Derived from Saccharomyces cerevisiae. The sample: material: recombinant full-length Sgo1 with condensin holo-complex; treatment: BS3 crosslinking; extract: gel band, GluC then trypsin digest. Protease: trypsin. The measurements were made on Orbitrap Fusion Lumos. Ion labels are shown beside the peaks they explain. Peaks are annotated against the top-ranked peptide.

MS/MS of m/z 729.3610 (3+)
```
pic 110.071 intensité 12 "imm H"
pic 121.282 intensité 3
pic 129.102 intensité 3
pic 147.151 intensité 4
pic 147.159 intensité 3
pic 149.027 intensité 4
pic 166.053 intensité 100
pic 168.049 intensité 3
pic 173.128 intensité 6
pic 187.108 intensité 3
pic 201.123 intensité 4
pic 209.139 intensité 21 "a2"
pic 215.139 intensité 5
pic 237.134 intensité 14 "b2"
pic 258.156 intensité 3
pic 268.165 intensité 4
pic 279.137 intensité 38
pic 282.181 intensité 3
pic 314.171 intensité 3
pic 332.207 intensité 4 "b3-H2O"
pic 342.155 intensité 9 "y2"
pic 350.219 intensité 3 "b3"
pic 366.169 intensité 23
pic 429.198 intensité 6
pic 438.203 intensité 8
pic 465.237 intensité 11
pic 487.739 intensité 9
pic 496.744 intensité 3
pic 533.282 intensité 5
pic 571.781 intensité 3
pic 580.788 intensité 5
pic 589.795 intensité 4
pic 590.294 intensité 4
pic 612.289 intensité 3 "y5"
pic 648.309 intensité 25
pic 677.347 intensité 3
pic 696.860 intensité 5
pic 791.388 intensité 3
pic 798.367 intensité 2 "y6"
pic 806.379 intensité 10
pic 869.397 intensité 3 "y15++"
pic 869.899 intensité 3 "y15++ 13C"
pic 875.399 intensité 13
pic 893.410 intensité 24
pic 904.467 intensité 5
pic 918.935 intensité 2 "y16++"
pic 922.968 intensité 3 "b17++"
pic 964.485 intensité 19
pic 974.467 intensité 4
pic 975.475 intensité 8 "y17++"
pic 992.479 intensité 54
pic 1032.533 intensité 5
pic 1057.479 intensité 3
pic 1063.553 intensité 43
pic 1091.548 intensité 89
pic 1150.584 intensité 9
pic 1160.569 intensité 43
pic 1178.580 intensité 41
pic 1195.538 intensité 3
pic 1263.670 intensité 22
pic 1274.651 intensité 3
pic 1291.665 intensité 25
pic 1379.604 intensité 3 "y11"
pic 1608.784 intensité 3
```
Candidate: HVIVTTGVGQHQMWAAQHW
Confidence: high
Mods: none | Calculated mass: 2185.0640 Da | Matched intensity: 11% | Source protein: Acetolactate synthase catalytic subunit, mitochondrial (ILV2, P07342) | Position in protein: 490-508 | Organism: Saccharomyces cerevisiae | Observed mass: 2185.061 Da | Peptide ends: one end was not made by the enzyme | Residues whose order the peaks leave open: H1-V2, T5-V8, G9-M13, A15-Q17, H18-W19